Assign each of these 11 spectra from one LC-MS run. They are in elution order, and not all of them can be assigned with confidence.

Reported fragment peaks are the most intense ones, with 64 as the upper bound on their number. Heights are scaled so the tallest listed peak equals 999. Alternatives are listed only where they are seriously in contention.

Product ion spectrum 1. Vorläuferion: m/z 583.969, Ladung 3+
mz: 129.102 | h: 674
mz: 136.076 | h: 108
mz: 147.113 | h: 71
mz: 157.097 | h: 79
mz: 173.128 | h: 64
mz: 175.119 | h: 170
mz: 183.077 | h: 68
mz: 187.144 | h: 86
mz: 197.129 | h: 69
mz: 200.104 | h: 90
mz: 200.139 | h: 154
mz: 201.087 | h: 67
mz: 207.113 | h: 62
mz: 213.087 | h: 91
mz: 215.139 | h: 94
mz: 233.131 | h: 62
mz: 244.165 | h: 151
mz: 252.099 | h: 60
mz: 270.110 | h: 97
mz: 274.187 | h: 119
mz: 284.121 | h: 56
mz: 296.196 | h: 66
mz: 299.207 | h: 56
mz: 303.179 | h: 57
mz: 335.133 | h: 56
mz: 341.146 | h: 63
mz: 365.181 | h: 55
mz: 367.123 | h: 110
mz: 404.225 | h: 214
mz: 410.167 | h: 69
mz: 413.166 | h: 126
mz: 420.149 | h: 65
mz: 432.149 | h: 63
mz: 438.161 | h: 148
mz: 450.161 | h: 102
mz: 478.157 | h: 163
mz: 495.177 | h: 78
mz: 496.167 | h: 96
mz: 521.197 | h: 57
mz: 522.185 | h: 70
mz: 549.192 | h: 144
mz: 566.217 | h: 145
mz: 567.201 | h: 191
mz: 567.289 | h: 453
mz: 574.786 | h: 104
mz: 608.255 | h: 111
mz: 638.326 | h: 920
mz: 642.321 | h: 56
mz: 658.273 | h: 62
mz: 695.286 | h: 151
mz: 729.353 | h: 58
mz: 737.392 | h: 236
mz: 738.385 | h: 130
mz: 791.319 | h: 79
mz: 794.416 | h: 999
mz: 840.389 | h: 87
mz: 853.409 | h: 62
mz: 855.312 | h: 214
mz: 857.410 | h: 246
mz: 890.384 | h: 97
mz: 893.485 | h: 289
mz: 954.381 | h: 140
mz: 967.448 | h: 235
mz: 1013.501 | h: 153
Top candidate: AKVNN(+0.98)NSQVGVAYTQR (prob. 35%); alternatively AKVNNN(+0.98)SQVGVAYTQR (prob. 30%); alternatively AKVN(+0.98)NNSQVGVAYTQR (prob. 30%)
These differ only in where the modification sits.
Assignments (top candidate): {"y1": 175.119, "y2": 303.179, "y3": 404.225, "y4": 567.289, "y5": 638.326, "y6": 737.392, "y7": 794.416, "y8": 893.485, "b2": 200.139, "b3": 299.207, "b6": 642.321, "b7": 729.353, "b7 2+": 365.181, "b8": 857.410, "b10": 1013.501, "b8-NH3": 840.389, "internal VG-CO": 129.102, "internal VG": 157.097, "Y immonium": 136.076}

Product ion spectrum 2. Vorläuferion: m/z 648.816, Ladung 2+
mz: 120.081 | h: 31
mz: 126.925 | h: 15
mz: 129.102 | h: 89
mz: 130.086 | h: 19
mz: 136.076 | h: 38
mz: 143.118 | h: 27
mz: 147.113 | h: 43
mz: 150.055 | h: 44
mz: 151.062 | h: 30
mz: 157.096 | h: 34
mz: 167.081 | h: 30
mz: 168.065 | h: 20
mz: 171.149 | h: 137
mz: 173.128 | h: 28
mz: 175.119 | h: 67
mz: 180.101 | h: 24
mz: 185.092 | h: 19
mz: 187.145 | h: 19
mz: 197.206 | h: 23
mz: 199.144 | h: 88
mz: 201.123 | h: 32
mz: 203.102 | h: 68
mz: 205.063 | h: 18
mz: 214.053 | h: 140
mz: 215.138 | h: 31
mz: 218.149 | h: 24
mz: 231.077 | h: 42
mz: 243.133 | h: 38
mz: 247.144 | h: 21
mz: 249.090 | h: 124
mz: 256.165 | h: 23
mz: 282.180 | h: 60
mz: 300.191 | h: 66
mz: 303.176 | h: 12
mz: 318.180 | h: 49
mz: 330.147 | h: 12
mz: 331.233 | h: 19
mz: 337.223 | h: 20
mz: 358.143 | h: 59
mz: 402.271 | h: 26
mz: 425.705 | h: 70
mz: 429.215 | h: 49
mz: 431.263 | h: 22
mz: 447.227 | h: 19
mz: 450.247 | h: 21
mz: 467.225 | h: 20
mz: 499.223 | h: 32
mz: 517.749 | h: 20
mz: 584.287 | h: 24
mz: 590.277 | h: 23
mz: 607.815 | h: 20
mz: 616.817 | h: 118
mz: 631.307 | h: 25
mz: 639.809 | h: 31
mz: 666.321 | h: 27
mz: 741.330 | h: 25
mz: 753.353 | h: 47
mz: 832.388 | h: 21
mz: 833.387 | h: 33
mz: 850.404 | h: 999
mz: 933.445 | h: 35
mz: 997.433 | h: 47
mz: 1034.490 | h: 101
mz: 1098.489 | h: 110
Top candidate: VVTM(+15.99)PSSEFQR (prob. 99%)
Assignments: {"y1": 175.119, "y2": 303.176, "y3": 450.247, "y5": 666.321, "y6": 753.353, "y7": 850.404, "y7 2+": 425.705, "y8": 997.433, "y8 2+": 499.223, "y9": 1098.489, "b2": 199.144, "b3": 300.191, "b4": 447.227, "b6": 631.307, "y7-H2O": 832.388, "y7-NH3": 833.387, "y8-CH4SO": 933.445, "y8-CH4SO 2+": 467.225, "y9-CH4SO": 1034.490, "y10-H2O 2+": 590.277, "b3-H2O": 282.180, "b4-H2O": 429.215, "a2": 171.149, "p-CH4SO 2+": 616.817, "p-H2O 2+": 639.809, "internal PS-CO": 157.096, "internal PS-H2O": 167.081, "internal VT-CO": 173.128, "internal PS": 185.092, "internal VT": 201.123, "internal TM(+15.99)-H2O": 231.077, "internal TM(+15.99)": 249.090, "F immonium": 120.081}

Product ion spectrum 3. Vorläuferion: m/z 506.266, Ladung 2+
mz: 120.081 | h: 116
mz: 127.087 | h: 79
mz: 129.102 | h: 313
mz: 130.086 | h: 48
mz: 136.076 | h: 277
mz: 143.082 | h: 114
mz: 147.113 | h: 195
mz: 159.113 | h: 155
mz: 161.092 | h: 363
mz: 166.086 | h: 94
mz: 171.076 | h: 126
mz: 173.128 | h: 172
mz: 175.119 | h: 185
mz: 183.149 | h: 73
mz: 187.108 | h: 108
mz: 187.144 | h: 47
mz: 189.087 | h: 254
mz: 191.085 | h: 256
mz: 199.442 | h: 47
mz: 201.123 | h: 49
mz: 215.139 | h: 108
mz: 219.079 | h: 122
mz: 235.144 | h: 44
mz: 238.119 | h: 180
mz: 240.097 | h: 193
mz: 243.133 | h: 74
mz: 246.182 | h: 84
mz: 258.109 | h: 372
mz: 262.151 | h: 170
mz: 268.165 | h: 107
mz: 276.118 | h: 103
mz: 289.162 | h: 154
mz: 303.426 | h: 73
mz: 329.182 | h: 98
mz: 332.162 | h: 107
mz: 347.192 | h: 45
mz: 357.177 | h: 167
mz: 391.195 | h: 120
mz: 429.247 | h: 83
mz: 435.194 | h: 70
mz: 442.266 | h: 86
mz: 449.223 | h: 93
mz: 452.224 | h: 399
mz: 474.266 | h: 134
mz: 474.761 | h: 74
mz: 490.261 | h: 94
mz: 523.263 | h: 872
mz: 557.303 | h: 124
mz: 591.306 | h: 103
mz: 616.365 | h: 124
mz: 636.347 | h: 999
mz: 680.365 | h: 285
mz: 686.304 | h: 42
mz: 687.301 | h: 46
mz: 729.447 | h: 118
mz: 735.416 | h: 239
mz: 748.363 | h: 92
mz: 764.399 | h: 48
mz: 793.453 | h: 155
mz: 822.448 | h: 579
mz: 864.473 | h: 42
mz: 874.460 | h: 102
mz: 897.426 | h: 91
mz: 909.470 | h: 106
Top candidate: TSSVLAYGGR via the M+1 peak (prob. 90%)
Assignments: {"y1": 175.119, "y3": 289.162, "y4": 452.224, "y5": 523.263, "y6": 636.347, "y7": 735.416, "y8": 822.448, "b2": 189.087, "b3": 276.118, "b2-H2O": 171.076, "b3-H2O": 258.109, "b4-H2O": 357.177, "a2": 161.092, "internal SV-CO": 159.113, "internal SV": 187.108, "Y immonium": 136.076}

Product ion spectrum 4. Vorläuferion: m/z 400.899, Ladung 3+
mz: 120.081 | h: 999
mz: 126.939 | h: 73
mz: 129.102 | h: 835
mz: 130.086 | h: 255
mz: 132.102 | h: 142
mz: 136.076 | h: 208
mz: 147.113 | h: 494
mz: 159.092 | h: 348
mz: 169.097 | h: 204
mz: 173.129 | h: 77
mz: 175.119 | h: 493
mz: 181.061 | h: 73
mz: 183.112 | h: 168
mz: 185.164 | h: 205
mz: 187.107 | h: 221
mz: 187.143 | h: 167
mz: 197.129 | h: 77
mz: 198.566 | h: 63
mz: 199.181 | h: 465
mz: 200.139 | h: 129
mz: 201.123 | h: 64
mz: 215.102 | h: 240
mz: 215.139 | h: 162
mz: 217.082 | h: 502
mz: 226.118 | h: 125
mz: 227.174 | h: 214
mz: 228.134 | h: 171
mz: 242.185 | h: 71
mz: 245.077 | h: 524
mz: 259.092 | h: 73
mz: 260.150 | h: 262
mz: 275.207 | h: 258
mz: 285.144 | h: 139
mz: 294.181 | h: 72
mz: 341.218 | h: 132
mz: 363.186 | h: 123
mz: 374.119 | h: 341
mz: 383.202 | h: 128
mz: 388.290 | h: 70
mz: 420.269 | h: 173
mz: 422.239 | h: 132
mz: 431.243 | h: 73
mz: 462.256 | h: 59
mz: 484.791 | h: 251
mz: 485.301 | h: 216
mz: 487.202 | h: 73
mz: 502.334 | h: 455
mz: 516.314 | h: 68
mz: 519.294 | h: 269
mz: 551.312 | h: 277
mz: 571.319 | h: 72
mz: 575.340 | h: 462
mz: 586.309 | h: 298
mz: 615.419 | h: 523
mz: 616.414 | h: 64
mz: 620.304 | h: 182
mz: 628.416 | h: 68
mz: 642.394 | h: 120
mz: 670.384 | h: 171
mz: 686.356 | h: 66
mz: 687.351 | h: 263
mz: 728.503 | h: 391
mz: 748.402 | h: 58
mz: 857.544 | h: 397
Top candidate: VDEELLNLKK (prob. 99%)
Assignments: {"y1": 147.113, "y2": 275.207, "y3": 388.290, "y4": 502.334, "y5": 615.419, "y6": 728.503, "y7": 857.544, "y9 2+": 551.312, "b2": 215.102, "y1-H2O": 129.102, "y1-NH3": 130.086, "y7-H2O 2+": 420.269, "y8-H2O 2+": 484.791, "a2": 187.107, "internal LLN": 341.218, "internal DEE": 374.119, "internal DEEL": 487.202}

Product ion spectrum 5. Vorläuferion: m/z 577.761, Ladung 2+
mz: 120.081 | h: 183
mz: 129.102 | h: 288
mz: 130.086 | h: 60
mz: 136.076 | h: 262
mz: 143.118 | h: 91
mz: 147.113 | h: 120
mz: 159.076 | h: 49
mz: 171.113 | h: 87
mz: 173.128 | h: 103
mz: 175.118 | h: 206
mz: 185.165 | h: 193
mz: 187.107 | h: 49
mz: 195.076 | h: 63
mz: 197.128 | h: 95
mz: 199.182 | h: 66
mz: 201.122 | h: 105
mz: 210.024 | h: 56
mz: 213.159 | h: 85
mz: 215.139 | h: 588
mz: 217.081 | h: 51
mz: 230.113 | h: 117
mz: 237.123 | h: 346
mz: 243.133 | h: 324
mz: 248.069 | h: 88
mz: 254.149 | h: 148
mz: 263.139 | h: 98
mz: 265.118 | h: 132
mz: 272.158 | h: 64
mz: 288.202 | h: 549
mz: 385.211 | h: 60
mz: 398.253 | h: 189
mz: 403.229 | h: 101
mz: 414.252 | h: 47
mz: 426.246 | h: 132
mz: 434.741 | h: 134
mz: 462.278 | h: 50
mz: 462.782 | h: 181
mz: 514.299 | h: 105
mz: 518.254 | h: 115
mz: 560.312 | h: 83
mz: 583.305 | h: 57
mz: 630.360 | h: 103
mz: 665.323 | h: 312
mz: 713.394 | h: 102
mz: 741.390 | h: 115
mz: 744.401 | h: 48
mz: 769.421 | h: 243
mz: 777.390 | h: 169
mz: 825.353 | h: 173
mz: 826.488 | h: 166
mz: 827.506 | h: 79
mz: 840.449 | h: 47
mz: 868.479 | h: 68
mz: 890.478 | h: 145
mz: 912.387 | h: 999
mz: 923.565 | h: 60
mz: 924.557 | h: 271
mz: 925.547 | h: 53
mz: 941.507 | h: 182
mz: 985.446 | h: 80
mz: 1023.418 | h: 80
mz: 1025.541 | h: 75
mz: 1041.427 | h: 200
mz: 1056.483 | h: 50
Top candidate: LESC(+57.02)FDDLR (prob. 99%)
Assignments: {"y1": 175.118, "y2": 288.202, "y3": 403.229, "y4": 518.254, "y5": 665.323, "y6": 825.353, "y7": 912.387, "y8": 1041.427, "b2": 243.133, "y8-H2O": 1023.418, "a2": 215.139, "F immonium": 120.081}

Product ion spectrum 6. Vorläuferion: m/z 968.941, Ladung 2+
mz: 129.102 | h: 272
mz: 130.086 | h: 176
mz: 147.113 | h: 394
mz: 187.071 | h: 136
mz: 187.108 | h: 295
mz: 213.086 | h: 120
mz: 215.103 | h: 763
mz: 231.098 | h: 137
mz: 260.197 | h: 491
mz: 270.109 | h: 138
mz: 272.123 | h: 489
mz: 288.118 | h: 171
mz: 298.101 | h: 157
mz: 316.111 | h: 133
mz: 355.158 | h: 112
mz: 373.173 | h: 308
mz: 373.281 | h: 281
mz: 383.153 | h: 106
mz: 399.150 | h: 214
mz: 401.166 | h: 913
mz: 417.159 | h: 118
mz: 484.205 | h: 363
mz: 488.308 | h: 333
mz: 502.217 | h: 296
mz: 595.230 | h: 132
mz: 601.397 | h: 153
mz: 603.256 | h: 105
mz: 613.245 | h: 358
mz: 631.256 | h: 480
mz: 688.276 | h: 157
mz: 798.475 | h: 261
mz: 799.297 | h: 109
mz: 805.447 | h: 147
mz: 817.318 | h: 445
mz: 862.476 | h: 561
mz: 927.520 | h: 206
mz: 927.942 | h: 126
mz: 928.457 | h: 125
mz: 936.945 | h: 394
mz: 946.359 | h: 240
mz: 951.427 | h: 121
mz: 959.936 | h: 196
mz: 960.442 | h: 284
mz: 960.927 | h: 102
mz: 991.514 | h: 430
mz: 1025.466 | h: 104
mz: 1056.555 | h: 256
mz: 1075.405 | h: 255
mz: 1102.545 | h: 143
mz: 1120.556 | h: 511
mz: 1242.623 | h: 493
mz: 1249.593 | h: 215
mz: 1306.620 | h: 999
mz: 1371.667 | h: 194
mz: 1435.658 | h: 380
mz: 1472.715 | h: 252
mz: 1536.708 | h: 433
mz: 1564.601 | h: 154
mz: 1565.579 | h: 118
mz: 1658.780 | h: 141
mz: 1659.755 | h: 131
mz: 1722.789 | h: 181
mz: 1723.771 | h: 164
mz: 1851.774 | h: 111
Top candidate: AE(+14.02)GETEGEEEGGM(+15.99)LDILK (prob. 90%)
Assignments: {"y1": 147.113, "y2": 260.197, "y3": 373.281, "y4": 488.308, "y5": 601.397, "y7": 805.447, "y8": 862.476, "y9": 991.514, "y10": 1120.556, "y11": 1249.593, "y12": 1306.620, "y13": 1435.658, "y14": 1536.708, "y16": 1722.789, "b2": 215.103, "b3": 272.123, "b4": 401.166, "b5": 502.217, "b6": 631.256, "b7": 688.276, "b8": 817.318, "b9": 946.359, "b10": 1075.405, "b15": 1564.601, "y1-H2O": 129.102, "y1-NH3": 130.086, "y8-CH4SO": 798.475, "y9-CH4SO": 927.520, "y10-CH4SO": 1056.555, "y10-H2O": 1102.545, "y12-CH4SO": 1242.623, "y13-CH4SO": 1371.667, "y14-CH4SO": 1472.715, "y16-CH4SO": 1658.780, "b4-H2O": 383.153, "b5-H2O": 484.205, "b6-H2O": 613.245, "a2": 187.108, "a4": 373.173, "p-CH4SO 2+": 936.945, "p-H2O 2+": 959.936, "internal GE": 187.071, "internal ET-H2O": 213.086, "internal ET": 231.098, "internal GET-H2O": 270.109, "internal GET": 288.118, "internal EGE-H2O": 298.101, "internal EGE": 316.111, "internal GETE": 417.159, "p-H2O 2+ iso1": 960.442}

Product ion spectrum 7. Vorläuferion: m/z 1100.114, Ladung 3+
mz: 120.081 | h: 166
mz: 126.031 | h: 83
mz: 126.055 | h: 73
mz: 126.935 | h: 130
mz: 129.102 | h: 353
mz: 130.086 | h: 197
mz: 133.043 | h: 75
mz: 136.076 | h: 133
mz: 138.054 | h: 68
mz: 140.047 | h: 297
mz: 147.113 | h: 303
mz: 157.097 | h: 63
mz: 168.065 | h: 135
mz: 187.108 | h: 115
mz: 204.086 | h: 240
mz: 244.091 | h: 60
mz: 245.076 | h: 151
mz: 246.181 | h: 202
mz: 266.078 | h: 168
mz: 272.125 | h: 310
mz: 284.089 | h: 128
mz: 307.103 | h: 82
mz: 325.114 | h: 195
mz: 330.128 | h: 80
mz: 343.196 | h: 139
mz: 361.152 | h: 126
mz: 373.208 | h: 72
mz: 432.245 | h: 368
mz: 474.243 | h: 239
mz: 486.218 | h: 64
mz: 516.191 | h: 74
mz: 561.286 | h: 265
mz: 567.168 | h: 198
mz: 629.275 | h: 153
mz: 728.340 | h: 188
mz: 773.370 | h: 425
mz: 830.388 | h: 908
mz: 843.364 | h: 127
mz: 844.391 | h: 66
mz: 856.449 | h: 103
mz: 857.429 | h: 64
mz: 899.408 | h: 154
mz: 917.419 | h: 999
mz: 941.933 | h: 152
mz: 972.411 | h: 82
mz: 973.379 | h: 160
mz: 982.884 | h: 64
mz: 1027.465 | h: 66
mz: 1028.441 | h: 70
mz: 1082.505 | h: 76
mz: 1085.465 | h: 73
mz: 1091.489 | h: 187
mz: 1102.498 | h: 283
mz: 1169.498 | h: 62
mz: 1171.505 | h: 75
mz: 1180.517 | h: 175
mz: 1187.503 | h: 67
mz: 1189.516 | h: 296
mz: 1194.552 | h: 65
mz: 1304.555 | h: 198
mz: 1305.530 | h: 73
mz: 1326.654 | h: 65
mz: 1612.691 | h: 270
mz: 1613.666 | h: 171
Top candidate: GVDVDELDENTFQDDGDEDSGQSGPDEGEVK via the M+1 peak (prob. 85%); alternatively GVDVDELDENTFQ(+0.98)DDGDEDSGQSGPDEGEVK (prob. 15%)
Either deamidation, or the instrument picked a heavier isotope.
Assignments (top candidate): {"y1": 147.113, "y2": 246.181, "y4": 432.245, "y5": 561.286, "y7": 773.370, "y8": 830.388, "y9": 917.419, "y11": 1102.498, "y13": 1304.555, "b2": 157.097, "b3": 272.125, "b5": 486.218, "b7": 728.340, "b8": 843.364, "b9": 972.411, "b11": 1187.503, "y1-NH3": 130.086, "y9-H2O": 899.408, "y10-H2O": 1027.465, "y10-NH3": 1028.441, "y11-NH3": 1085.465, "y19-H2O 2+": 973.379, "b11-H2O": 1169.498, "a2": 129.102, "internal EN": 244.091, "internal DE": 245.076, "internal DVD": 330.128, "F immonium": 120.081}

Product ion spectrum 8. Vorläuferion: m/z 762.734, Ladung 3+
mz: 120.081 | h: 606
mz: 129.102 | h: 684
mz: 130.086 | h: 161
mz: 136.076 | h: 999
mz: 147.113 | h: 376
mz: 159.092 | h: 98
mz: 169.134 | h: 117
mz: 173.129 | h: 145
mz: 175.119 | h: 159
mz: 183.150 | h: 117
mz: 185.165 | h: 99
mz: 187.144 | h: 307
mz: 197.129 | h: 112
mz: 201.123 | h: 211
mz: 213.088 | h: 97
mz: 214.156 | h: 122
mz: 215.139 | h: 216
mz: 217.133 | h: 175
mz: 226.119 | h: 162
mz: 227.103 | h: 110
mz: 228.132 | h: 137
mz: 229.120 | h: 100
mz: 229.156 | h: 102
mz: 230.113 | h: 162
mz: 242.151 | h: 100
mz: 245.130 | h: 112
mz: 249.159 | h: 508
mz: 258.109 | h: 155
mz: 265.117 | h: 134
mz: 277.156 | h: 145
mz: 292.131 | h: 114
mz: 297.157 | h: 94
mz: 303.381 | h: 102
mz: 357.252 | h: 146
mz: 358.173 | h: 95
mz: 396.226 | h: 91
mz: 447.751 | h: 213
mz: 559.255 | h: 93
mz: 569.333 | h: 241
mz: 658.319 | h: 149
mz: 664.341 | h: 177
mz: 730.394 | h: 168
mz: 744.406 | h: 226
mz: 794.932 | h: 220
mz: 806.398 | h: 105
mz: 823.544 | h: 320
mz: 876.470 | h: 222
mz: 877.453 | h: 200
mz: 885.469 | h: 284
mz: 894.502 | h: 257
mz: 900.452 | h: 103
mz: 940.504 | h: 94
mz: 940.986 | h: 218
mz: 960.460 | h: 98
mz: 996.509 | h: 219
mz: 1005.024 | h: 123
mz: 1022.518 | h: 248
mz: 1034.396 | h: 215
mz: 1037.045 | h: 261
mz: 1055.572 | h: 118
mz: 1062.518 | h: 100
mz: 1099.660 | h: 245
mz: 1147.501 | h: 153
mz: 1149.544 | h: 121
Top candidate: LYQEYTSDSVFEPLKQPIK via the M+1 peak (prob. 99%)
Assignments: {"y1": 147.113, "y3": 357.252, "y7": 823.544, "y9": 1099.660, "y13 2+": 744.406, "y14 2+": 794.932, "y15 2+": 876.470, "y16 2+": 940.986, "y17 2+": 1005.024, "b2": 277.156, "y1-H2O": 129.102, "y1-NH3": 130.086, "y17-NH3 2+": 996.509, "a2": 249.159, "F immonium": 120.081, "Y immonium": 136.076}

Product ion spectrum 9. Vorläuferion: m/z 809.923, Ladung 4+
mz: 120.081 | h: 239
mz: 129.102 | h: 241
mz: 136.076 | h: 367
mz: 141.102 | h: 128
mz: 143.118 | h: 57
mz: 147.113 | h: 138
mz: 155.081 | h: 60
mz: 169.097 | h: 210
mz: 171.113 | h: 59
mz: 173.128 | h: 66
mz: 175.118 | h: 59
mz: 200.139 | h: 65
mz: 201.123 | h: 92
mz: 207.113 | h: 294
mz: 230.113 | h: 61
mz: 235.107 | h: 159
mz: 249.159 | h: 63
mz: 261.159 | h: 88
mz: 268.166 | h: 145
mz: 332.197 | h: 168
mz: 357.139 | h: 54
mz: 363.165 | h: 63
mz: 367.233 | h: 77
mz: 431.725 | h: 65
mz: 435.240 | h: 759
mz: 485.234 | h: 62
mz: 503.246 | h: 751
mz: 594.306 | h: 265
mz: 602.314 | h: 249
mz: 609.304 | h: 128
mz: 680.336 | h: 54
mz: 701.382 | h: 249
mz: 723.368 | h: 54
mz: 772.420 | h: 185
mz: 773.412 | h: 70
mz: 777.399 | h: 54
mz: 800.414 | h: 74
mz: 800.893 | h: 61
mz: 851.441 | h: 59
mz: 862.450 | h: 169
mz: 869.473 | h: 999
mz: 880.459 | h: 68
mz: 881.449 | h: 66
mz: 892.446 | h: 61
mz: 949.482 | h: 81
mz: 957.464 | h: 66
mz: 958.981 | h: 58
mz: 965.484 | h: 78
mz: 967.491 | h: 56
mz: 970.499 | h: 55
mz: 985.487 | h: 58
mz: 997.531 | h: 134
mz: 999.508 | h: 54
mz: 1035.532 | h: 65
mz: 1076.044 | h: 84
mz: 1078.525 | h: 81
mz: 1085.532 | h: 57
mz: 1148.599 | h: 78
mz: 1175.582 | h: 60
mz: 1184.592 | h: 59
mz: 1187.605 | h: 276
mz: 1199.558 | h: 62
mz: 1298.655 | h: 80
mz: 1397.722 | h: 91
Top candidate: AYQGFLEFKDVVEKNQVATAGAPAVVPSGDK via the M+1 peak (prob. 65%); alternatively AYQGFLEFKDVVEKN(+0.98)QVATAGAPAVVPSGDK (prob. 25%); alternatively AYQGFLEFKDVVEKNQ(+0.98)VATAGAPAVVPSGDK (prob. 5%)
Either deamidation, or the instrument picked a heavier isotope.
Assignments (top candidate): {"y1": 147.113, "y5": 503.246, "y6": 602.314, "y7": 701.382, "y8": 772.420, "y9": 869.473, "y9 2+": 435.240, "y11": 997.531, "b2": 235.107, "b3": 363.165, "b6": 680.336, "b10": 1199.558, "b11": 1298.655, "b12": 1397.722, "b19 3+": 723.368, "b21 2+": 1148.599, "y1-H2O": 129.102, "y5-H2O": 485.234, "b19-NH3 2+": 1076.044, "b22-NH3 2+": 1175.582, "a2": 207.113, "internal AP-CO": 141.102, "internal VA-CO": 143.118, "internal AP": 169.097, "internal VA": 171.113, "internal TAG": 230.113, "internal FL": 261.159, "internal PAV": 268.166, "internal PSGD": 357.139, "internal PAVV": 367.233, "F immonium": 120.081, "Y immonium": 136.076}

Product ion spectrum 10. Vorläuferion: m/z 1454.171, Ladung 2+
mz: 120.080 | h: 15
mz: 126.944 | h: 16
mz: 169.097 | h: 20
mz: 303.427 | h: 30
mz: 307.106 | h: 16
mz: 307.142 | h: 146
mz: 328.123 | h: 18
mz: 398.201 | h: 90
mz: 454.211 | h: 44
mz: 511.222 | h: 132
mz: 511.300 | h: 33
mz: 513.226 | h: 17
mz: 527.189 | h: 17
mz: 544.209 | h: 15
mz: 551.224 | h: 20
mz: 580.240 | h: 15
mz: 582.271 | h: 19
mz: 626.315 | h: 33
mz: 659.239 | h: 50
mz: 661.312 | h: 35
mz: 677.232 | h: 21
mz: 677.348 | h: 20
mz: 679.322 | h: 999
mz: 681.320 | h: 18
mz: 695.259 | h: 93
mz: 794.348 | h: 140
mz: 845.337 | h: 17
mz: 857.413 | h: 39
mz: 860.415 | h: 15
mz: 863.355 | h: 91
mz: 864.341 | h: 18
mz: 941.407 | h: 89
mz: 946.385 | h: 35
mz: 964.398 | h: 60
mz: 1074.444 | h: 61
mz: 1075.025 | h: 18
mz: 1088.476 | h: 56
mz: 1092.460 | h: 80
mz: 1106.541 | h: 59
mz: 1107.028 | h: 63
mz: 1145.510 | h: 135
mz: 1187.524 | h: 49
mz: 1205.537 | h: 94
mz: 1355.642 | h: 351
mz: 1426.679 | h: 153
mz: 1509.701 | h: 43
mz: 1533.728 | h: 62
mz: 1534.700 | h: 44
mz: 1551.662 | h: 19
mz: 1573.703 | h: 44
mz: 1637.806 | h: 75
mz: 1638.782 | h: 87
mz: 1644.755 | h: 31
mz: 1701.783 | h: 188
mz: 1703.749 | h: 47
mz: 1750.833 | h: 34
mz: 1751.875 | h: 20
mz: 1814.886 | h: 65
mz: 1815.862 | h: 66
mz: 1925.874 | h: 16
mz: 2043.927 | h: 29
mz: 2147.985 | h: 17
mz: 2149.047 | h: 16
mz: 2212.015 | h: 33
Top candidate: GGGSSSFDPATQIGAM(+15.99)APLGFFDPAGFC(+57.02)K via the M+1 peak (prob. 90%)
Assignments: {"y2": 307.142, "y3": 454.211, "y5": 582.271, "y6": 679.322, "y7": 794.348, "y8": 941.407, "y9": 1088.476, "y10": 1145.510, "y12": 1355.642, "y13": 1426.679, "y14": 1573.703, "y15": 1644.755, "y16": 1701.783, "y17": 1814.886, "y19": 2043.927, "y21": 2212.015, "y21 2+": 1106.541, "b7": 580.240, "b8": 695.259, "b10": 863.355, "b11": 964.398, "b12": 1092.460, "b13": 1205.537, "b17": 1551.662, "y18-NH3": 1925.874, "b5-H2O": 328.123, "b10-H2O": 845.337, "b11-H2O": 946.385, "b12-H2O": 1074.444, "b13-H2O": 1187.524, "internal PA": 169.097, "internal PATQ": 398.201, "F immonium": 120.080}

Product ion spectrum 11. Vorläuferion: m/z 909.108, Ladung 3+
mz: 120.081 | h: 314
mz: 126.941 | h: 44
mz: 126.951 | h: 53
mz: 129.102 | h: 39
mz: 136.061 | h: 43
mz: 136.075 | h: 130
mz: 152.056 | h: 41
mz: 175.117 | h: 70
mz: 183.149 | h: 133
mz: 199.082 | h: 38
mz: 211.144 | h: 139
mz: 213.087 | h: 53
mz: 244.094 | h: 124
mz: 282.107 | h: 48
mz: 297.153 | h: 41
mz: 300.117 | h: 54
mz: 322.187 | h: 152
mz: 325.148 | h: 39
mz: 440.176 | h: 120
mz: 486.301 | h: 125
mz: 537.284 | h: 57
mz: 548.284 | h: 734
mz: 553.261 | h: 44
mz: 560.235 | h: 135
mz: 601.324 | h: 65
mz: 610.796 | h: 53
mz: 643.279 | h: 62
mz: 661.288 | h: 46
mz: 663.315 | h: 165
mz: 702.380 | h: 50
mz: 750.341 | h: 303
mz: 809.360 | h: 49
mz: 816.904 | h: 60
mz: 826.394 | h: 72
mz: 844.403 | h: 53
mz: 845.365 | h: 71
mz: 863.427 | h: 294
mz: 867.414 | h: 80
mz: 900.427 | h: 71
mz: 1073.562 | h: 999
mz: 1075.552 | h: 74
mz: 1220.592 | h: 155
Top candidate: ENVDLSSVFTPDSIM(+15.99)PLLSDPEFR via the M+1 peak (prob. 99%)
Assignments: {"y1": 175.117, "y2": 322.187, "y4": 548.284, "y5": 663.315, "y6": 750.341, "y7": 863.427, "y9": 1073.562, "y9 2+": 537.284, "y10": 1220.592, "y10 2+": 610.796, "y14 2+": 816.904, "y15 2+": 867.414, "b2": 244.094, "b8": 844.403, "b3-H2O": 325.148, "b4-H2O": 440.176, "b5-H2O": 553.261, "b8-H2O": 826.394, "internal PL-CO": 183.149, "internal PL": 211.144, "internal PD": 213.087, "internal PDS-H2O": 282.107, "internal PDS": 300.117, "internal PDSIM(+15.99)": 560.235, "F immonium": 120.081}

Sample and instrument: Peptides were produced with trypsin as the protease. Fragmented by HCD.